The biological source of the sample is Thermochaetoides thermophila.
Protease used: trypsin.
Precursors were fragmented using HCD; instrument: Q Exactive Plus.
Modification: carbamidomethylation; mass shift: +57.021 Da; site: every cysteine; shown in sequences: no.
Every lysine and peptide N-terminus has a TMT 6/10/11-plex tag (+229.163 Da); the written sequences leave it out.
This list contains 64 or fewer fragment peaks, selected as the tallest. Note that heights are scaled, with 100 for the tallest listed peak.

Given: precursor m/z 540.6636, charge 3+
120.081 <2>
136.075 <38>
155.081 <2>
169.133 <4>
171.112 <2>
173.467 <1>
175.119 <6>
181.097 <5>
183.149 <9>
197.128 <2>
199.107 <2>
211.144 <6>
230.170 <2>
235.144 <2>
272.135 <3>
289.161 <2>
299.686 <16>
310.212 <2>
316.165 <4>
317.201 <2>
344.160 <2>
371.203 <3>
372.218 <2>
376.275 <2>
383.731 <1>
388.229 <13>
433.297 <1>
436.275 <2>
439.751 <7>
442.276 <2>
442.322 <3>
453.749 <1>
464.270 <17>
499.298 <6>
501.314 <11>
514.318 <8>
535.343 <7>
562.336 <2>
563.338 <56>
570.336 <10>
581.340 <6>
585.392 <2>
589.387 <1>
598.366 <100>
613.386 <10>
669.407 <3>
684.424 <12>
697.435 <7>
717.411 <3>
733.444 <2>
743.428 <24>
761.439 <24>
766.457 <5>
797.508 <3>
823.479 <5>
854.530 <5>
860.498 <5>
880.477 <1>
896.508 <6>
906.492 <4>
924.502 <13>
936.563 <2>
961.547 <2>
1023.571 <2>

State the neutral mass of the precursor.
M = (m/z − 1.00728) × 3 = 1618.969 Da.

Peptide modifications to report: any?
No modification to report.

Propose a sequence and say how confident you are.
* GINVALGPVAGPLGR	99%

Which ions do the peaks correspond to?
684.42,b5
613.39,b4
570.34,y6
514.32,b3
499.30,y5
175.12,y1
766.46,y8
823.48,y9
854.53,b7
797.51,b6
669.41,y7
585.39,a4
230.17,intact tag
936.56,y10
442.28,y4
383.73,y8(2+)

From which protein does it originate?
Beta-glucosidase cel3A (CTHT_0046670, G0S9P9, Chaetomium thermophilum), residues 189 to 203.

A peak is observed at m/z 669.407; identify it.
The ion observed at m/z 669.407 is y7. It represents the last 7 residues (VAGPLGR), charge 1+.

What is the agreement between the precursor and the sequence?
We calculate m/z 540.6647, so the error is -2.0 ppm.

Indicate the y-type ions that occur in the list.
y1, y4, y5, y6, y7, y8, y9 and y10.